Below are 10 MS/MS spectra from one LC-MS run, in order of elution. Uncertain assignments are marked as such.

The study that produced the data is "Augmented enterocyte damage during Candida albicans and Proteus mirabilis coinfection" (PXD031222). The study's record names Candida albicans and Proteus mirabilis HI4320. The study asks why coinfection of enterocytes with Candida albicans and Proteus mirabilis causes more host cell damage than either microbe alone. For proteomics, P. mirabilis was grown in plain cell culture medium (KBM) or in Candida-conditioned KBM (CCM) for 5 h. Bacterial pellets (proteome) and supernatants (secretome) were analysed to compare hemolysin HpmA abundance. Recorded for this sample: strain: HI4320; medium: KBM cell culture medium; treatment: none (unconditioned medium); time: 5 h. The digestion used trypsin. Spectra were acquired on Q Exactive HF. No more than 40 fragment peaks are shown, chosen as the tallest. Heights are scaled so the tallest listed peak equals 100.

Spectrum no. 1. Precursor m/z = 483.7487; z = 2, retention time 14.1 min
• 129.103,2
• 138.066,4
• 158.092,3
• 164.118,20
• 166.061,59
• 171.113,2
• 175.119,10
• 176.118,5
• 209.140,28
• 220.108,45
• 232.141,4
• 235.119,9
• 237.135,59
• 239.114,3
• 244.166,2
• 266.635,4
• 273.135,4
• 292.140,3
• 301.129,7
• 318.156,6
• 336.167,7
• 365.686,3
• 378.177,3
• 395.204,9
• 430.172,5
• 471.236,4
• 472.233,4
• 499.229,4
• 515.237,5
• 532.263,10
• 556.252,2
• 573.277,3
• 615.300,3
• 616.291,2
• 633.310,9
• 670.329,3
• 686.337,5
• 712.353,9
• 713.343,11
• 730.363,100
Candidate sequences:
- VHPTHYGR (near certain)
Calculated monoisotopic mass: 965.4831 Da | Residues the ladder does not order: V1-H2
Peak identities: {"158.092": "y1-NH3+", "175.119": "y1+", "209.140": "a2+", "232.141": "y2+", "235.119": "internal HP", "237.135": "b2+", "239.114": "internal TH", "266.635": "y4++", "273.135": "internal HY-CO", "301.129": "internal HY", "318.156": "internal HPT-H2O", "336.167": "internal HPT", "365.686": "y6++", "378.177": "y3-NH3+", "395.204": "y3+", "499.229": "internal PTHY", "515.237": "y4-NH3+", "532.263": "y4+", "556.252": "internal PTHYG", "615.300": "y5-H2O+", "633.310": "y5+", "712.353": "y6-H2O+", "713.343": "y6-NH3+", "730.363": "y6+"}

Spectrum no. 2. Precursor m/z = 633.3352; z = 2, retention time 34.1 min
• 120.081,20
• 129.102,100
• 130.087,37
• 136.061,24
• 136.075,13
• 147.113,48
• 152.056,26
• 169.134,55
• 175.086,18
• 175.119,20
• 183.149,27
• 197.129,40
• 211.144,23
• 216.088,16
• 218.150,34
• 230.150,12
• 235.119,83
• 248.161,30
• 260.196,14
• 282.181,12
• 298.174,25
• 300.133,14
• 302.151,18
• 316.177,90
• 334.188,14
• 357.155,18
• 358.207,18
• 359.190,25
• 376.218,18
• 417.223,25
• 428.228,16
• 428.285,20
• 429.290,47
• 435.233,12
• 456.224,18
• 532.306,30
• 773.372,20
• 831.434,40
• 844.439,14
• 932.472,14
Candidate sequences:
- HPVTPW[Oxidation]GVQTK (likely)
Peak identities: {"129.102": "y1-H2O+", "130.087": "y1-NH3+", "147.113": "y1+", "169.134": "internal PV-CO", "197.129": "internal PV", "230.150": "y2-H2O+", "235.119": "b2+", "248.161": "y2+", "298.174": "internal PVT", "300.133": "internal PW[Oxidation]", "316.177": "b3-H2O+", "334.188": "b3+", "357.155": "internal PW[Oxidation]G", "358.207": "y3-H2O+", "359.190": "y3-NH3+", "376.218": "y3+", "417.223": "b4-H2O+", "435.233": "b4+", "456.224": "internal PW[Oxidation]GV", "532.306": "y5+", "773.372": "b7-H2O+", "831.434": "y7+", "932.472": "y8+"}

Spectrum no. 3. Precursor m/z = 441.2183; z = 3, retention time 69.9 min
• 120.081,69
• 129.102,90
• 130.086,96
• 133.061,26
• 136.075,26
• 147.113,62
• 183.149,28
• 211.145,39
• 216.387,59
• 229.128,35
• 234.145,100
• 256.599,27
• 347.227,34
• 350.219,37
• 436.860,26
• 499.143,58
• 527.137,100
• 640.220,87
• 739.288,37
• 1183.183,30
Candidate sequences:
- C[Pyro-carbamidomethyl]DMHLVHVLSK (likely)
Peak identities: {"129.102": "y1-H2O+", "130.086": "y1-NH3+", "147.113": "y1+", "234.145": "y2+", "347.227": "y3+", "350.219": "internal HLV", "499.143": "a4+", "527.137": "b4+", "640.220": "b5+", "739.288": "b6+"}

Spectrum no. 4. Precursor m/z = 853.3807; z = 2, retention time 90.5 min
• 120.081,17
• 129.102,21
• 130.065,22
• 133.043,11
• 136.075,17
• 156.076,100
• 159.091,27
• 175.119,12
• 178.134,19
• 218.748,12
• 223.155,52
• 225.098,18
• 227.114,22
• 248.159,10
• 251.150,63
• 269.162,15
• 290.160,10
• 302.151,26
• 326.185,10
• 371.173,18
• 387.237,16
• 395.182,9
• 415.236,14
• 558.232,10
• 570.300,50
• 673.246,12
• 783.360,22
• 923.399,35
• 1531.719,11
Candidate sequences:
- HLSHDFADPLC[Carbamidomethyl]WAH (very likely)
Calculated monoisotopic mass: 1704.7467 Da | Residues the ladder does not order: H1-L2, S3-D8, P9-W12
Peak identities: {"120.081": "immonium F", "133.043": "immonium C(cam)", "156.076": "y1+", "159.091": "immonium W", "223.155": "a2+", "225.098": "internal SH", "227.114": "y2+", "251.150": "b2+", "371.173": "internal PLC[Carbamidomethyl]", "395.182": "y3-H2O+", "783.360": "y6+", "923.399": "b8+"}

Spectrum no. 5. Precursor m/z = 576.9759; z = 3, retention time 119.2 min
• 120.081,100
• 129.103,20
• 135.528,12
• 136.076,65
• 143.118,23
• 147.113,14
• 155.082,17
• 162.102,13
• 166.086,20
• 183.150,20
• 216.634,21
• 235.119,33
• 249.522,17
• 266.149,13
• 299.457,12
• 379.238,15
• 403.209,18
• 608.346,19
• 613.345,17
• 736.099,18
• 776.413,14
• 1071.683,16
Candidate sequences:
- PHPAPLYLTMGTFGVK (very likely)
Calculated monoisotopic mass: 1727.9069 Da | Residues the ladder does not order: P1-H2, P3-A4, P5-L6, L8-M10, G11-V15
Peak identities: {"120.081": "immonium F", "129.103": "y1-H2O+", "136.076": "immonium Y", "147.113": "y1+", "235.119": "b2+", "266.149": "internal PAP", "379.238": "internal PAPL", "403.209": "b4+", "608.346": "y6+", "613.345": "b6+", "776.413": "b7+"}

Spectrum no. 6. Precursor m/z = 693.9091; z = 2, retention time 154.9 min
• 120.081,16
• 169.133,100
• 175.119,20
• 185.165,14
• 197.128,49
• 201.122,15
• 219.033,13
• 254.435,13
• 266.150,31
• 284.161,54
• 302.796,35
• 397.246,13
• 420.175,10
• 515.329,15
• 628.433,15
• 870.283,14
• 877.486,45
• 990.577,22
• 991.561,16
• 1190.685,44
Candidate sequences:
- PVSLLSQFLLNR (near certain)
Calculated monoisotopic mass: 1385.8031 Da | Residues the ladder does not order: P1-V2, S6-F8, L9-N11
Peak identities: {"120.081": "immonium F", "169.133": "a2+", "175.119": "y1+", "197.128": "b2+", "201.122": "internal SL", "266.150": "b3-H2O+", "284.161": "b3+", "397.246": "b4+", "515.329": "y4+", "877.486": "y7+", "990.577": "y8+", "1190.685": "y10+"}

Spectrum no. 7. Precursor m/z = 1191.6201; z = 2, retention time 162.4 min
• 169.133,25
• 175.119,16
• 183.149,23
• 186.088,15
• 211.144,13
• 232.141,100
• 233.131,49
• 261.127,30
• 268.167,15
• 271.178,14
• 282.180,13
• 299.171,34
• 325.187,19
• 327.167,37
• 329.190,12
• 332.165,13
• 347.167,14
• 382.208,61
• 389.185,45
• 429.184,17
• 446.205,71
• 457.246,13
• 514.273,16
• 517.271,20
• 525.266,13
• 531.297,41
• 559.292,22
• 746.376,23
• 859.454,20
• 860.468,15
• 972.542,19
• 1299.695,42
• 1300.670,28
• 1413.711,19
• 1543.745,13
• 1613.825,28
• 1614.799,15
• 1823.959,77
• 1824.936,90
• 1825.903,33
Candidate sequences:
- M[Oxidation]IQGLPIAENPTEILTQAVDGR (near certain)
Calculated monoisotopic mass: 2381.2261 Da | Residues the ladder does not order: M1-I2, P6-I7, A8-E9, P11-E13, T16-Q17, A18-V19
Peak identities: {"175.119": "y1+", "183.149": "internal LP-CO", "186.088": "internal QG", "211.144": "internal LP", "232.141": "y2+", "233.131": "a2+", "261.127": "b2+", "268.167": "internal GLP", "282.180": "internal PIA", "299.171": "internal IQG", "325.187": "b3-CH4SO+", "347.167": "y3+", "382.208": "b4-CH4SO+", "389.185": "b3+", "429.184": "b4-NH3+", "446.205": "b4+", "517.271": "y5+", "525.266": "internal PIAEN", "531.297": "a5+", "559.292": "b5+", "746.376": "y7+", "859.454": "y8+", "972.542": "y9+", "1299.695": "y12+", "1413.711": "y13+", "1613.825": "y15+", "1823.959": "y17+"}

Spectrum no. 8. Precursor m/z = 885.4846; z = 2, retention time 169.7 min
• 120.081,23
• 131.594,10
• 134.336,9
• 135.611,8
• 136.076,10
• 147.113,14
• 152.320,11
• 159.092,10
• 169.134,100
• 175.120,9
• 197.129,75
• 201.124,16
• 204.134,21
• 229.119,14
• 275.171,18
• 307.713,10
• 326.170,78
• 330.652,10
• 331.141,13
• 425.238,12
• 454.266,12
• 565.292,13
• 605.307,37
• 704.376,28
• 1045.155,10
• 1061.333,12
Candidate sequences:
- PVEVGTLAWLVC[Carbamidomethyl]GLAGK (near certain)
Calculated monoisotopic mass: 1768.9546 Da | Residues the ladder does not order: P1-V2, G5-L10, C12-L14
Peak identities: {"147.113": "y1+", "159.092": "immonium W", "169.134": "a2+", "197.129": "b2+", "201.124": "internal VE-CO", "204.134": "y2+", "229.119": "internal VE", "275.171": "y3+", "326.170": "b3+", "331.141": "internal C[Carbamidomethyl]GL", "425.238": "b4+", "605.307": "y6+", "704.376": "y7+"}

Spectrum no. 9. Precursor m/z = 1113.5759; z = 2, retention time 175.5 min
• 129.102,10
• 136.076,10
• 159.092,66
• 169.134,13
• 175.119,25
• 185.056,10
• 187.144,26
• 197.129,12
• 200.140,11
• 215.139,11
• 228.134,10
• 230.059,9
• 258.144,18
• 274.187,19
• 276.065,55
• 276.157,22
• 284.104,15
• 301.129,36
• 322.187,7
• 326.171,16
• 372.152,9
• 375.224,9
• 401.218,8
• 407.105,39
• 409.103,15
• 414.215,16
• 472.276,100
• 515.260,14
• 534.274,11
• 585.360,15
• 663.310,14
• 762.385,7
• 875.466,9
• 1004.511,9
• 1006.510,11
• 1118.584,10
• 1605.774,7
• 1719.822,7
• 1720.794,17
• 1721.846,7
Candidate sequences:
- TLWNILDEVDQQWLPVEK (very likely)
Calculated monoisotopic mass: 2225.1368 Da | Residues the ladder does not order: T1-L2, I5-W13, E17-K18
Peak identities: {"129.102": "y1-H2O+", "159.092": "immonium W", "187.144": "a2+", "197.129": "b2-H2O+", "200.140": "internal NI-CO", "215.139": "b2+", "228.134": "internal NI", "258.144": "y2-H2O+", "276.157": "y2+", "301.129": "internal WN", "326.171": "internal PVE", "372.152": "internal DQQ", "375.224": "y3+", "401.218": "b3+", "414.215": "internal LWN", "472.276": "y4+", "515.260": "b4+", "585.360": "y5+", "1006.510": "y16++"}

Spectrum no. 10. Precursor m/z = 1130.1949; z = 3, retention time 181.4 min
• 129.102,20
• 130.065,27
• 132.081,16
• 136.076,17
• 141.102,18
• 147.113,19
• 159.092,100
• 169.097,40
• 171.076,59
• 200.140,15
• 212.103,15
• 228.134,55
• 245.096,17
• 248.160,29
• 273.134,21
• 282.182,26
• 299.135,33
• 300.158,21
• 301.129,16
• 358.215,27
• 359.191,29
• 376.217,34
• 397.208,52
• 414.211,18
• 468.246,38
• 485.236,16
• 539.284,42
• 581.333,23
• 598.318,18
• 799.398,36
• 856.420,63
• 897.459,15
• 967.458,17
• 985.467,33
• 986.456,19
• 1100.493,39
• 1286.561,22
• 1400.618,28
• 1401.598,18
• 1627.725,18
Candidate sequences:
- STQPAIDAIM[Oxidation]DGMNWLNLNWDEGPYYQTK with an M+1 precursor (toss-up)
- STQPAIDAIMDGM[Oxidation]NWLNLNWDEGPYYQTK with an M+1 precursor (long shot)
- STQPAIDAIMDGMNW[Oxidation]LNLNWDEGPYYQTK with an M+1 precursor (long shot)
Peak identities (first sequence): {"129.102": "y1-H2O+", "136.076": "immonium Y", "141.102": "internal PA-CO", "147.113": "y1+", "159.092": "immonium W", "169.097": "internal PA", "171.076": "b2-H2O+", "200.140": "internal LN-CO", "228.134": "internal LN", "248.160": "y2+", "273.134": "internal NW-CO", "282.182": "internal PAI", "299.135": "b3-H2O+", "300.158": "internal AID", "301.129": "internal NW", "358.215": "y3-H2O+", "359.191": "y3-NH3+", "376.217": "y3+", "397.208": "internal PAID", "414.211": "internal NWL", "468.246": "internal PAIDA", "485.236": "b5+", "539.284": "y4+", "581.333": "internal PAIDAI", "598.318": "b6+", "799.398": "y6+", "856.420": "y7+", "897.459": "b9+", "967.458": "y8-H2O+", "985.467": "y8+", "1100.493": "y9+", "1286.561": "y10+", "1400.618": "y11+", "1627.725": "y13+"}